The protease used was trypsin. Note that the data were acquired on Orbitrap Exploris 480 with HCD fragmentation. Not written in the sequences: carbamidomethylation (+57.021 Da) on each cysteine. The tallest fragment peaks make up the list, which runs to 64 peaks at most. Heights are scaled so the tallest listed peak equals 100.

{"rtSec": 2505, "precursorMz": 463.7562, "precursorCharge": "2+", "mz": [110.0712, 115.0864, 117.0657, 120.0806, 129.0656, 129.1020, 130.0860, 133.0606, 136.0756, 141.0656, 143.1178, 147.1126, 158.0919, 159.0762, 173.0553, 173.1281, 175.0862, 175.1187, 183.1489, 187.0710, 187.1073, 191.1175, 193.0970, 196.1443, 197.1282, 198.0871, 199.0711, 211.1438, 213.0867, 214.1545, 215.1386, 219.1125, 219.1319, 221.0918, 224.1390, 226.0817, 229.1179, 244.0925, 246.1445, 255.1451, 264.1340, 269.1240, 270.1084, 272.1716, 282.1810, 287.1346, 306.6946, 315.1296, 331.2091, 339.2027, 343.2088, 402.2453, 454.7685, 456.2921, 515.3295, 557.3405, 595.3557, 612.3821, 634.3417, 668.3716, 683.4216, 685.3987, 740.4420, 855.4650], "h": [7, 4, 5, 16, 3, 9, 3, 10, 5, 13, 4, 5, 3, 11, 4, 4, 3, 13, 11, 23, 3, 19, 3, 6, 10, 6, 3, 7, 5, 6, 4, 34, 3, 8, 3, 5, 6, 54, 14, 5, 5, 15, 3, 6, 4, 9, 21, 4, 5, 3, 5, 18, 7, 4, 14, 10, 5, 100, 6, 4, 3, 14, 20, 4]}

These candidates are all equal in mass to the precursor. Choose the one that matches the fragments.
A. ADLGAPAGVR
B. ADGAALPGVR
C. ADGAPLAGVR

C: ADGAPLAGVR.

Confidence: secure
Peaks accounted for: internal GA at 129.0656; y1-17 at 158.0919; a2 at 159.0762; internal DG at 173.0553; y1 at 175.1187; internal PL-28 at 183.1489; b2 at 187.0710; internal PL at 211.1438; b3-18 at 226.0817; b3 at 244.0925; internal APL at 282.1810; a4 at 287.1346; y6(2+) at 306.6946; b4 at 315.1296; y3 at 331.2091; internal GAPL at 339.2027; y4 at 402.2453; y5 at 515.3295; y6-17 at 595.3557; y6 at 612.3821; y7 at 683.4216; y8 at 740.4420; y9 at 855.4650